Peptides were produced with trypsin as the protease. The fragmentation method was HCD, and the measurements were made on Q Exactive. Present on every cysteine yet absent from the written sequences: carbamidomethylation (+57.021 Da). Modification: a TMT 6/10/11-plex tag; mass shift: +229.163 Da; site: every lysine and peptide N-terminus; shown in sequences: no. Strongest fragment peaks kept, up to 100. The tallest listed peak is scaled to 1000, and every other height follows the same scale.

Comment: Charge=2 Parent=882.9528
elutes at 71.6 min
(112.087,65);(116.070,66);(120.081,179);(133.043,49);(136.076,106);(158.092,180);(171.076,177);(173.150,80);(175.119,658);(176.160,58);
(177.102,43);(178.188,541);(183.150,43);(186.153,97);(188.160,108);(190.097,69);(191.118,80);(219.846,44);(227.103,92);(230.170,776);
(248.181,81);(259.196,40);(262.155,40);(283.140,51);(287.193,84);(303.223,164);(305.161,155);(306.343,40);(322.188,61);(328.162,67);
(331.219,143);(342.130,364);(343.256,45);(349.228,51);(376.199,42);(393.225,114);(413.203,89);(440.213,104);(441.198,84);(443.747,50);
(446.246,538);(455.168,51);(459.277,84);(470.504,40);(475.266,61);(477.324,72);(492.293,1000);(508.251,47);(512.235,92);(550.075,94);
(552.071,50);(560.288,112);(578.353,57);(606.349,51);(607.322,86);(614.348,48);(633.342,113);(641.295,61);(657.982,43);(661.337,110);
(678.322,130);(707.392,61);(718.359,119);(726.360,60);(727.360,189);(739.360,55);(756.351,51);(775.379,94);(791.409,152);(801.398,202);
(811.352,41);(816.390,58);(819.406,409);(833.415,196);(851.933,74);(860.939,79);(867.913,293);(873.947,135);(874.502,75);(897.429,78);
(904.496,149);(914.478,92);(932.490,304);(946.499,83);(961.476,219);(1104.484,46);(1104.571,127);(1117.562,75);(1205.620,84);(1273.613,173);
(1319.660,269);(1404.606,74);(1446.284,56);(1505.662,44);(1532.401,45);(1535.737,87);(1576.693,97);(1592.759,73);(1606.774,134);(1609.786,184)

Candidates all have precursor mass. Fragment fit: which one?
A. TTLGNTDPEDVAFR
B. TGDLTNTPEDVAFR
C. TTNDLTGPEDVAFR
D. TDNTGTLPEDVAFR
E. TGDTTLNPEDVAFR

The answer is D. Ion types: b and y; matched: 9 for A, 9 for B, 11 for C, 18 for D and 9 for E.

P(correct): 99%
Explained peaks:
* 492.29 = y4
* 230.17 = cleaved tag
* 175.12 = y1
* 446.25 = b2
* 819.41 = b6
* 342.13 = internal PED
* 932.49 = b7
* 1319.66 = y12
* 801.40 = b6-H2O
* 833.42 = y7
* 158.09 = y1-NH3
* 120.08 = F immonium
* 1273.61 = b10
* 303.22 = a1
* 305.16 = y2-NH3
* 791.41 = a6
* 904.50 = a7
* 331.22 = b1
* 873.95 = precursor-H2O++
* 1104.57 = y10
* 718.36 = b5
* 393.23 = y3
* 633.34 = a4
* 560.29 = b3
* 661.34 = b4
* 227.10 = internal PE
* 914.48 = b7-H2O
* 512.24 = internal PEDVA
* 607.32 = y5
* 1205.62 = y11
* 441.20 = internal PEDV
* 946.50 = y8
* 112.09 = R-NH3 immonium
* 322.19 = y2
* 475.27 = y4-NH3
* 816.39 = y7-NH3
* 376.20 = y3-NH3